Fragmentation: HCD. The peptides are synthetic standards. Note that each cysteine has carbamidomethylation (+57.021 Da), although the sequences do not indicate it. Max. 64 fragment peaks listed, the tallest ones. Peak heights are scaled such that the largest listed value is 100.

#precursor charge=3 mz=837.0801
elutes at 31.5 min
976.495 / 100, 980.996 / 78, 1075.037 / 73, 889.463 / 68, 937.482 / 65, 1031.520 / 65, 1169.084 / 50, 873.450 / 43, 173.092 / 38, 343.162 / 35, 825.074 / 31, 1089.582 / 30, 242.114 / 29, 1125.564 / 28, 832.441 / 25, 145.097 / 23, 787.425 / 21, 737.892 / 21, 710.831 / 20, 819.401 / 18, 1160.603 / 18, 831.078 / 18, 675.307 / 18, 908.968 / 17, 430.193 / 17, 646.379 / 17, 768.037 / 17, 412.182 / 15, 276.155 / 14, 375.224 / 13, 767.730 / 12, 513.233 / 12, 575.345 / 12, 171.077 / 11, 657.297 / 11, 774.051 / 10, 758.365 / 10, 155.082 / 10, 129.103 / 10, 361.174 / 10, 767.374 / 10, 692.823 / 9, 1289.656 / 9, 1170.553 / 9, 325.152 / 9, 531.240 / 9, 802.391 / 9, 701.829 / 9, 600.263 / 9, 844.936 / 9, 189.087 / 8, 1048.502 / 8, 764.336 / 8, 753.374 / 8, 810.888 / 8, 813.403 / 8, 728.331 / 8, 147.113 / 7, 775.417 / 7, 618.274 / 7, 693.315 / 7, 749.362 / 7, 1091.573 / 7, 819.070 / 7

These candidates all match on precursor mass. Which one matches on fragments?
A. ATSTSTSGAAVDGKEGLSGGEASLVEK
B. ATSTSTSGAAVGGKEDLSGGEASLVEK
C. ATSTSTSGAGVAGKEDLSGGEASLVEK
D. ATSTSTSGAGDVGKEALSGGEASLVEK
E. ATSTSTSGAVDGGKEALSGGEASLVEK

Option: D; peptide: ATSTSTSGAGDVGKEALSGGEASLVEK. Matching b and y ions: 25 for A, 26 for B, 27 for C, 31 for D and 29 for E.

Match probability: 99%
Marked peaks: 147.113 -> y1, 276.155 -> y2, 375.224 -> y3, 575.345 -> y5, 646.379 -> y6, 775.417 -> y7, 832.441 -> y8, 889.463 -> y9, 976.495 -> y10, 1089.582 -> y11, 1160.603 -> y12, 1289.656 -> y13, 737.892 -> y15++, 787.425 -> y16++, 844.936 -> y17++, 873.450 -> y18++, 908.968 -> y19++, 937.482 -> y20++, 980.996 -> y21++, 1031.520 -> y22++, 1075.037 -> y23++, 1125.564 -> y24++, 1169.084 -> y25++, 813.403 -> y26+++, 173.092 -> b2, 361.174 -> b4, 693.315 -> b8, 764.336 -> b9, 675.307 -> b15++, 710.831 -> b16++, 767.374 -> b17++, 810.888 -> b18++, 129.103 -> y1-H2O, 155.082 -> b2-H2O, 242.114 -> b3-H2O, 343.162 -> b4-H2O, 430.193 -> b5-H2O, 531.240 -> b6-H2O, 618.274 -> b7-H2O, 701.829 -> b16-H2O++, 758.365 -> b17-H2O++, 145.097 -> a2, 831.078 -> p-H2O+++, 171.077 -> int TS-H2O, 189.087 -> int TS